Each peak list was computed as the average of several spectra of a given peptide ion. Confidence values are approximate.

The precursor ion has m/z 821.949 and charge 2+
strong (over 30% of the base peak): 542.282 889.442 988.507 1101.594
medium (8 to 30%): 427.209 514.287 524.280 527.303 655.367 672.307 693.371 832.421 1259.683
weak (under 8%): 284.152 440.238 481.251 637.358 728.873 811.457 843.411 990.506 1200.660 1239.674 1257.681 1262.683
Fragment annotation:
* 832.42 = y7+
* 889.44 = y8+
* 988.51 = y9+
* 1101.59 = y10+
* 1200.66 = y11+
* 1257.68 = y12+
* 693.37 = y13++
* 542.28 = b6+
* 655.37 = b7+
* 811.46 = b9+
* 1239.67 = y12-H2O+
* 524.28 = b6-H2O+
* 637.36 = b7-H2O+
* 514.29 = a6+
Ranking:
#1 GISQGVIVGSLNHYAK: high, 99%
Modified residues: none | Calculated mass: 1641.8839 Da

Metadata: The biological source of the sample is Zea mays. Peptide fragmentation: CID.